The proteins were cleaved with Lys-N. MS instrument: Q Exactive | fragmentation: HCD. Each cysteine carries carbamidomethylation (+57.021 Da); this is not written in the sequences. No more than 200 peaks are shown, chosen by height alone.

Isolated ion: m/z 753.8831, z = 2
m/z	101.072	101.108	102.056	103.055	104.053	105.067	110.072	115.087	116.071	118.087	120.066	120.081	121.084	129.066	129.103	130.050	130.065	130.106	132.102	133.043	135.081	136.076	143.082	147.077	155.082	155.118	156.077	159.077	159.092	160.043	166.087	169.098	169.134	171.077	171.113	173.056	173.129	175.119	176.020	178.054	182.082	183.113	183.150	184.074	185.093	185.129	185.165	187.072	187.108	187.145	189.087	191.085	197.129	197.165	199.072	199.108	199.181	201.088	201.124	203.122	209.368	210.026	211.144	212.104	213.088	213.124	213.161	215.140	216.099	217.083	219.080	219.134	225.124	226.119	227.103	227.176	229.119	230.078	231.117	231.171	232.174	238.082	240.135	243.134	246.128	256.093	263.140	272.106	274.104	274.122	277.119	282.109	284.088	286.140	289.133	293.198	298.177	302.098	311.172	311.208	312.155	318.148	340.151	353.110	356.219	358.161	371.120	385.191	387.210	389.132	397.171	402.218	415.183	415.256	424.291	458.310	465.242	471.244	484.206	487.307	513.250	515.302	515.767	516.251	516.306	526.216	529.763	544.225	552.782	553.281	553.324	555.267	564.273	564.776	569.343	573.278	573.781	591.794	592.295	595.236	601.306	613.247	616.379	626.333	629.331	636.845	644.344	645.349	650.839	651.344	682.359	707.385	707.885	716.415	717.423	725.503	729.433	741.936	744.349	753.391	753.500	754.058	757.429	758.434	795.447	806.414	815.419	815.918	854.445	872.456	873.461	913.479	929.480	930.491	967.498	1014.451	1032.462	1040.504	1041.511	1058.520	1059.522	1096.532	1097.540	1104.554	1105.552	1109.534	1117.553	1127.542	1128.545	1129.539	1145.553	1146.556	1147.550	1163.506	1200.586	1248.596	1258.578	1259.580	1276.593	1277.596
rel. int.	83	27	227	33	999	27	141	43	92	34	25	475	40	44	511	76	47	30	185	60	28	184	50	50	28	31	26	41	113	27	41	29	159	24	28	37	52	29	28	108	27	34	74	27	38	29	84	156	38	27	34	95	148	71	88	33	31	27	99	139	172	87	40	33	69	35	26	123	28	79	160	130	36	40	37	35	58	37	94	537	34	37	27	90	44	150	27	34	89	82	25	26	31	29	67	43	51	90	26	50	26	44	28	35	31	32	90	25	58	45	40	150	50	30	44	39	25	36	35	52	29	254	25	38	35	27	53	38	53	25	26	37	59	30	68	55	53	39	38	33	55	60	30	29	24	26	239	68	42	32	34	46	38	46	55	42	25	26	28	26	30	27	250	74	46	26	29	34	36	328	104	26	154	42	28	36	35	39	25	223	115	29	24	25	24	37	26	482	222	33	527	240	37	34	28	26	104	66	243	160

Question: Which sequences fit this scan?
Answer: {"KCIIELDGESMVI": "99%"}

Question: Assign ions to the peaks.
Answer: 101.11 is a1, 102.06 is imm E, 104.05 is imm M, 132.10 is y1, 133.04 is imm C(cam), 159.08 is int GE-28, 173.06 is int DG, 187.07 is int GE, 189.09 is int ES-28, 191.09 is int SM-28, 199.07 is int ES-18, 199.18 is int II-28, 201.12 is int LD-28, 203.12 is int MV-28, 213.16 is y2-18, 215.14 is int IE-28, 217.08 is int ES, 219.08 is int SM, 225.12 is int IE-18, 227.18 is int II, 229.12 is int LD, 231.12 is int MV, 231.17 is y2, 232.17 is y2 iso1, 243.13 is int IE, 246.13 is int CI-28, 256.09 is int GES-18, 272.11 is b2-17, 274.10 is int GES, 274.12 is int CI, 284.09 is int DGE-18, 286.14 is int LDG, 289.13 is b2, 302.10 is int DGE, 318.15 is int SMV, 340.15 is int ELD-18, 356.22 is int IIE, 358.16 is int ELD, 385.19 is b3-17, 387.21 is int CII, 389.13 is int DGES, 402.22 is b3, 415.18 is int ELDG, 465.24 is b8(2+), 471.24 is int IELD, 487.31 is a4, 515.30 is b4, 516.25 is int CIIE, 516.31 is b4 iso1, 529.76 is b9(2+), 564.27 is b10-18(2+), 564.78 is b10-18(2+) iso1, 573.28 is b10(2+), 573.78 is b10(2+) iso1, 626.33 is b5-18, 644.34 is b5, 645.35 is b5 iso1, 729.43 is a6, 757.43 is b6, 758.43 is b6 iso1, 854.45 is b7-18, 872.46 is b7, 873.46 is b7 iso1, 929.48 is b8, 930.49 is b8 iso1, 1040.50 is b9-18, 1041.51 is b9-18 iso1, 1058.52 is b9, 1059.52 is b9 iso1, 1117.55 is a10, 1127.54 is b10-18, 1128.55 is b10-18 iso1, 1129.54 is b10-18 iso2, 1145.55 is b10, 1146.56 is b10 iso1, 1147.55 is b10 iso2, 1248.60 is a11, 1258.58 is b11-18, 1259.58 is b11-18 iso1, 1276.59 is b11, 1277.60 is b11 iso1

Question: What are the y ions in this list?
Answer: y1 and y2.

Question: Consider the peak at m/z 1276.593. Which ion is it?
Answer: The peak at m/z 1276.593 is assigned to b11, which represents the first 11 residues (KCIIELDGESM), charge 1+.

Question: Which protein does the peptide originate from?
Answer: Vitellogenin domain-containing protein (BOX15_Mlig024341g3, A0A267GF58), residues 255 to 267; number of other genes with the same peptide: 3.